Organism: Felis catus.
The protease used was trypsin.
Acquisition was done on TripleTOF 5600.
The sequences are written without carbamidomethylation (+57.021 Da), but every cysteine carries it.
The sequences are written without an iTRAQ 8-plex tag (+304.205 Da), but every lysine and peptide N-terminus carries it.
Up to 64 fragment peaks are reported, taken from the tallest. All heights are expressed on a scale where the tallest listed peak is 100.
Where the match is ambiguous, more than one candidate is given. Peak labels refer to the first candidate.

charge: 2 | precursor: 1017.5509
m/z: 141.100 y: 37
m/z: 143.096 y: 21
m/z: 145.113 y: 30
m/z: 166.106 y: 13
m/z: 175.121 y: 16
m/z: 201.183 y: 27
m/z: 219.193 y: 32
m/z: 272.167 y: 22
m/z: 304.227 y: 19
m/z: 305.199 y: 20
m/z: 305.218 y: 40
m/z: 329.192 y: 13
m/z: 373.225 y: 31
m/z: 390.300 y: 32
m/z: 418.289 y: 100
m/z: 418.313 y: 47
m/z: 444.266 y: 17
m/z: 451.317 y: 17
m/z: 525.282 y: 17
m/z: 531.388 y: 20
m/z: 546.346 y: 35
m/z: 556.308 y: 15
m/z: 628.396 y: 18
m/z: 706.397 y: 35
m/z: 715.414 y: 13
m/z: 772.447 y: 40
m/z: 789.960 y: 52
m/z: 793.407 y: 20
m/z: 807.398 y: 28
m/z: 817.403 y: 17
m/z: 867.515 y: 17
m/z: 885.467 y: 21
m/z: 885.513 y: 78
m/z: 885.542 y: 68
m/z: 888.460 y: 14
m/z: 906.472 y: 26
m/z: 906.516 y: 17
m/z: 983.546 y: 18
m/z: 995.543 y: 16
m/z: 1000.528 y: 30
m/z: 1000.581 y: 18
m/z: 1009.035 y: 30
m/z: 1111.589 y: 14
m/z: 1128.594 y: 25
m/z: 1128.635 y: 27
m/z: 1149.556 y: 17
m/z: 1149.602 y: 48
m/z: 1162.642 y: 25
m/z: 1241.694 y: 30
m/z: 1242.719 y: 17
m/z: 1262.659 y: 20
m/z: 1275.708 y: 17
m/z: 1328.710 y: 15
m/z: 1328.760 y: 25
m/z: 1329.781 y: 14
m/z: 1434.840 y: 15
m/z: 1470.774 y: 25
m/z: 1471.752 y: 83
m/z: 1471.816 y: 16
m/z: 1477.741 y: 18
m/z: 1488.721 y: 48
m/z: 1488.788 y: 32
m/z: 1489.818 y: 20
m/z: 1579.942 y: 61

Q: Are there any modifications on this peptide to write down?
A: Modifications to report: none.

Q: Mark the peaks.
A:
y1 +R	175.121
y2 +P	272.167
y3 +T	373.225
y7	715.414
y9 +IG	885.513
y10 +D	1000.528
y11 +Q	1128.594
y12 +L	1241.694
y13 +S	1328.710
y14 +C	1488.721
b1 +I	418.289
b2 +Q	546.346
b3 +C	706.397
b4 +S	793.407
b5 +L	906.516
b7 +QD	1149.602
b8 +I	1262.659
b11 +GSA	1477.741
y9-H2O	867.515
y11-NH3	1111.589
a1	390.300
precursor-NH3²⁺	1009.035

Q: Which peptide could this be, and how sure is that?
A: IQCSLQDIGSALATPR - very strong, 99%

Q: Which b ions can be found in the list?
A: b1, b2, b3, b4, b5, b7, b8 and b11.